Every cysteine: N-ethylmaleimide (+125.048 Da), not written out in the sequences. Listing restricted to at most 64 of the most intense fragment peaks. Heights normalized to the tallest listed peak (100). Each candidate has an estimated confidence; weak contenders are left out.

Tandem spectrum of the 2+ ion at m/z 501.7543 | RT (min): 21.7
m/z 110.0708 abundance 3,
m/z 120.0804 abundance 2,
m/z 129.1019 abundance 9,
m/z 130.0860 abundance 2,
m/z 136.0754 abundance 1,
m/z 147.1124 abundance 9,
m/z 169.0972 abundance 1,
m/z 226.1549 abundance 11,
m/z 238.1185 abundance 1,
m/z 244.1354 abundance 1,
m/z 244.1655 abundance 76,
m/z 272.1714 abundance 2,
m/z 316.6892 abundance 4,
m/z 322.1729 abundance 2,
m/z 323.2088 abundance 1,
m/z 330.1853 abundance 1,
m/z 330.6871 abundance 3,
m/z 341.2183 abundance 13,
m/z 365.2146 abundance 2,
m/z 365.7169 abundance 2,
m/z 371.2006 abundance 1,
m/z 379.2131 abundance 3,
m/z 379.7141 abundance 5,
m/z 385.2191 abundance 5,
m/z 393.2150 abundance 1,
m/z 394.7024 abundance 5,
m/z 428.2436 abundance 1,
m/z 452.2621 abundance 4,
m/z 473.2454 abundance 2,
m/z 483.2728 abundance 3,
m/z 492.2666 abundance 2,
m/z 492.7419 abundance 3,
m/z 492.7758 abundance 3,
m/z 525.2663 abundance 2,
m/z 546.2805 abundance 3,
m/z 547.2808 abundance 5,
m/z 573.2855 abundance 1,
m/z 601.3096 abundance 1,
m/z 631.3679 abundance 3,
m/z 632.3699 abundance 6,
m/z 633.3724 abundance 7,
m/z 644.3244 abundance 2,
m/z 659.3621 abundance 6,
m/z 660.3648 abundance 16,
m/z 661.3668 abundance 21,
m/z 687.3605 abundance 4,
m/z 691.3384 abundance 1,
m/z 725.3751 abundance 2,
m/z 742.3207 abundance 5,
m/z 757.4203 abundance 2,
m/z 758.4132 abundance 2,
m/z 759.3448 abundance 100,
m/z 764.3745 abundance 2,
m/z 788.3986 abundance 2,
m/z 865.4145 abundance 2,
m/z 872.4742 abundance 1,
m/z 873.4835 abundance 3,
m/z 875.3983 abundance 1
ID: RLDGMADPK - 0.98
Theoretical neutral mass: 1001.4964 Da
Error: -2.4 ppm
Matched intensity: 57%
Cleavages seen: 5 of 8
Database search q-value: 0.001
Observed mass: 1001.494 Da
Identified fragments:
147.1124 → y1
244.1655 → y2
385.2191 → b3
573.2855 → b5
644.3244 → b6
759.3448 → b7
129.1019 → y1-H2O
130.0860 → y1-NH3
226.1549 → y2-H2O
742.3207 → b7-NH3

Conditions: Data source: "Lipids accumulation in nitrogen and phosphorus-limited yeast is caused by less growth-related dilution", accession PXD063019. Organisms in this study: Yarrowia lipolytica and Rhodotorula toruloides. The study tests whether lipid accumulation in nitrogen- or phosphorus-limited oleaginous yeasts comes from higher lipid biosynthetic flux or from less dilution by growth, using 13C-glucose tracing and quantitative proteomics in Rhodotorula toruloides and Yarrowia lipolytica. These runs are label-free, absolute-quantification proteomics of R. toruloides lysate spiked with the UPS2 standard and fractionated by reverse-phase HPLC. The sample: strain: IFO0880; material: cells; method: label-free data-dependent acquisition, Orbitrap Fusion Lumos. Enzymatic digestion was performed using trypsin. Fragmentation was done with HCD.